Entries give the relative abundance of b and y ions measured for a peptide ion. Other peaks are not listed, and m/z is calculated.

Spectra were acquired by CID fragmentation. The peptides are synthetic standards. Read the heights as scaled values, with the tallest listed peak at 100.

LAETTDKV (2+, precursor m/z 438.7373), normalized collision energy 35
185.128: 48 b2, 246.181: 5 y2, 314.171: 19 b3, 346.677: 5 y6²⁺, 361.208: 7 y3, 380.198: 9 b7²⁺, 415.219: 18 b4, 462.256: 13 y4, 516.266: 3 b5, 563.304: 36 y5,
631.293: 9 b6, 692.346: 100 y6, 759.388: 21 b7, 763.383: 17 y7

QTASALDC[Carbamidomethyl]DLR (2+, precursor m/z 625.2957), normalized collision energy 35
230.114: 8 b2, 288.203: 28 y2, 403.230: 8 y3, 459.220: 4 b5, 475.224: 12 y8²⁺, 510.743: 8 y9²⁺, 563.261: 28 y4, 572.304: 8 b6, 678.288: 100 y5, 687.331: 4 b7,
791.372: 76 y6, 862.409: 32 y7, 949.441: 24 y8, 962.388: 12 b9, 1020.478: 20 y9

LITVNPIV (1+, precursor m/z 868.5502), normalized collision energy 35
328.223: 44 y3, 427.292: 6 b4, 442.266: 78 y4, 541.334: 100 y5, 638.387: 16 b6, 642.382: 24 y6, 751.471: 49 b7

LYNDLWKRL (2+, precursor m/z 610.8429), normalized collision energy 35
277.155: 9 b2, 288.203: 13 y2, 358.234: 3 y5²⁺, 391.198: 4 b3, 415.748: 2 y6²⁺, 416.298: 20 y3, 472.769: 39 y7²⁺, 506.225: 16 b4, 545.296: 29 b8²⁺, 554.301: 100 y8²⁺,
602.377: 46 y4, 619.309: 2 b5, 715.461: 29 y5, 805.388: 3 b6, 830.488: 17 y6, 933.483: 2 b7, 944.531: 31 y7, 1107.595: 2 y8

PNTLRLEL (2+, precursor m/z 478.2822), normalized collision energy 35
212.103: 15 b2, 261.145: 5 y2, 313.151: 7 b3, 348.214: 5 b6²⁺, 374.229: 1 y3, 412.735: 100 b7²⁺, 426.235: 4 b4, 429.756: 1 y7²⁺, 530.330: 11 y4, 582.336: 5 b5,
643.414: 15 y5, 695.420: 9 b6, 744.461: 39 y6, 824.462: 11 b7, 858.504: 12 y7

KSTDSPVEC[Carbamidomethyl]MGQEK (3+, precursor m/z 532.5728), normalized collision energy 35
216.134: 3 b2, 276.155: 12 y2, 296.642: 8 y5²⁺, 308.650: 32 b6²⁺, 317.182: 3 b3, 358.185: 36 b7²⁺, 376.657: 54 y6²⁺, 404.214: 16 y3, 422.706: 66 b8²⁺, 432.209: 34 b4,
441.178: 68 y7²⁺, 461.235: 100 y4, 490.712: 7 y8²⁺, 502.721: 71 b9²⁺, 519.241: 34 b5, 539.239: 13 y9²⁺, 568.242: 92 b10²⁺, 582.755: 5 y10²⁺, 592.276: 58 y5, 596.752: 20 b11²⁺,
616.294: 17 b6, 640.268: 3 y11²⁺, 660.782: 43 b12²⁺, 690.792: 3 y12²⁺, 715.362: 70 b7, 725.303: 47 b13²⁺, 734.308: 16 y13²⁺, 752.307: 75 y6, 844.405: 28 b8, 881.349: 47 y7,
1004.435: 12 b9

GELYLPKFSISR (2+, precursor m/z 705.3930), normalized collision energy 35
300.155: 9 b3, 369.219: 2 y6²⁺, 417.745: 7 y7²⁺, 462.267: 4 y4, 463.219: 8 b4, 474.763: 6 b8²⁺, 555.819: 11 y9²⁺, 576.303: 5 b5, 609.336: 10 y5, 612.361: 18 y10²⁺,
673.356: 2 b6, 676.882: 8 y11²⁺, 737.430: 3 y6, 834.483: 100 y7, 947.567: 21 y8, 948.519: 9 b8, 1110.631: 7 y9, 1223.715: 1 y10, 1235.667: 1 b11

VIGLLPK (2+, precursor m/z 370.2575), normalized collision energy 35
213.160: 32 b2, 244.166: 3 y2, 270.181: 1 b3, 320.723: 2 y6²⁺, 357.250: 3 y3, 383.265: 2 b4, 470.334: 1 y4, 496.349: 2 b5, 527.355: 100 y5, 640.439: 4 y6

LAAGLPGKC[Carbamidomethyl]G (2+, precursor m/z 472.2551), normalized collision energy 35
185.128: 7 b2, 236.070: 3 y2, 256.166: 3 b3, 313.187: 8 b4, 380.195: 3 y8²⁺, 415.713: 2 y9²⁺, 421.186: 5 y4, 426.271: 65 b5, 434.739: 8 b9²⁺, 518.239: 100 y5,
523.324: 1 b6, 631.323: 3 y6, 688.345: 8 y7, 708.440: 4 b8, 759.382: 17 y8, 830.419: 1 y9

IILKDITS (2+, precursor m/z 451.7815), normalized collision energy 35
207.098: 3 y2, 227.175: 36 b2, 234.681: 1 b4²⁺, 340.259: 4 b3, 395.239: 2 y7²⁺, 399.260: 13 b7²⁺, 435.209: 2 y4, 563.304: 6 y5, 676.388: 100 y6, 696.465: 5 b6,
789.472: 4 y7, 797.513: 20 b7

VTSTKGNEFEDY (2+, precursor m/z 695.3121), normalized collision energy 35
297.108: 9 y2, 389.203: 1 b4, 409.206: 2 b8²⁺, 426.151: 3 y3, 482.740: 3 b9²⁺, 517.298: 4 b5, 547.262: 11 b10²⁺, 551.738: 1 y9²⁺, 573.219: 15 y4, 574.320: 6 b6,
595.254: 39 y10²⁺, 604.775: 100 b11²⁺, 645.778: 15 y11²⁺, 688.362: 2 b7, 816.305: 2 y6, 817.405: 18 b8, 873.326: 4 y7, 964.473: 12 b9, 1001.421: 2 y8, 1093.516: 23 b10,
1102.469: 2 y9, 1189.501: 12 y10, 1208.543: 5 b11